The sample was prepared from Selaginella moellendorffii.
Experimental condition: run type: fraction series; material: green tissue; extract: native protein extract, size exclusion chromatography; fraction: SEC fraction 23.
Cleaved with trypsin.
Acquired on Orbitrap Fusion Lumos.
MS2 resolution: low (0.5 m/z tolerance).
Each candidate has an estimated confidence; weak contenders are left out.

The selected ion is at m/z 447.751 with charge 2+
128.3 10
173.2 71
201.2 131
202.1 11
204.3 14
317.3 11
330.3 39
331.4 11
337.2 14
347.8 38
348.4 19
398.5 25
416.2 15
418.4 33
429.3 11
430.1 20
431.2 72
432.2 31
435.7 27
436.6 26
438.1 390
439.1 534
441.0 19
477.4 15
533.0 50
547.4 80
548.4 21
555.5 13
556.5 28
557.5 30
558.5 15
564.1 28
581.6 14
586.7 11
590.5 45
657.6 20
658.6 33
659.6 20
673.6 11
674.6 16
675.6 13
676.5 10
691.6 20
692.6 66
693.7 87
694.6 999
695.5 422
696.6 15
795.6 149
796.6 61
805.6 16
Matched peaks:
173.2  a2
201.2  b2
330.3  b3-H2O
347.8  y6^2
398.5  y7^2
418.4  y4
439.1  p-H2O^2
547.4  y5
548.4  y5 M+1
691.6  b6
694.6  y6
695.5  y6 M+1
795.6  y7
796.6  y7 M+1
Assignment: VTFETLGK (99%)
Modified residues: none
Molecular formula: C41H67N9O13
Monoisotopic mass: 893.4858 Da
Intensity explained: 68%
Backbone bonds with an ion: 5 of 7
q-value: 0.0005
Observed mass: 893.487 Da